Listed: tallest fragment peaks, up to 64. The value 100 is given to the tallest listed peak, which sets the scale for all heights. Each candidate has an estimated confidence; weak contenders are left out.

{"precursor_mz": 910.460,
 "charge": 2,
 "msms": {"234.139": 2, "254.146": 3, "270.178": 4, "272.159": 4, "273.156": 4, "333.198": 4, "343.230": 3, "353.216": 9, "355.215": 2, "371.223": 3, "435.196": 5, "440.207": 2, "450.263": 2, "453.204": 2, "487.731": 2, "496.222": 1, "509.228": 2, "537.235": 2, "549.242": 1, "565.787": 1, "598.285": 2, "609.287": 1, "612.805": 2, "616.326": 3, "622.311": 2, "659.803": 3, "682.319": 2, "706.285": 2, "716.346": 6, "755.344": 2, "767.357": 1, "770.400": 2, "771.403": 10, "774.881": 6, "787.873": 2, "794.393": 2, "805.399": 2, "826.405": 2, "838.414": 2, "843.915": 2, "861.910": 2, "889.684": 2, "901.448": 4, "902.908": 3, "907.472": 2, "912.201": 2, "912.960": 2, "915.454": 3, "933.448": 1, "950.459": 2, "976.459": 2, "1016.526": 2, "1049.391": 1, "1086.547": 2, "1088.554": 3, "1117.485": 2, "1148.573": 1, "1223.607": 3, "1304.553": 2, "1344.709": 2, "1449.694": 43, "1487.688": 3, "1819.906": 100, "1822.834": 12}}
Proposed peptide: VATVPQ[Deamidated]HATSGPGPADVSK (0.75); else none of these (0.25)
Observed mass: 1818.905 Da
Peaks accounted for: 234.139 y2 | 254.146 b3-18 | 272.159 b3 | 343.230 a4 | 353.216 b4-18 | 371.223 b4 | 435.196 internal PQ[Deamidated]HA | 450.263 b5-18 | 565.787 b12-17^2 | 616.326 y6 | 716.346 y15-18^2 | 770.400 y8 | 774.881 y16^2 | 805.399 b8 | 901.448 prec-18^2 | 976.459 b10-17 | 1086.547 y12 | 1223.607 y13 | 1449.694 y15 | 1487.688 b16 | 1819.906 prec

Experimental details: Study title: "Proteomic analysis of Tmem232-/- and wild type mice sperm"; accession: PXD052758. Sample organism: Mus musculus. The sample: material: sperm from caudal epididymis; time: 8 weeks old; multiplexed genotypes: Tmem232 knockout and wild type. The protease used was trypsin. Measurements were performed with timsTOF Pro as the instrument. Fragment peaks have been charge-reduced to 1+ wherever their charge could be determined.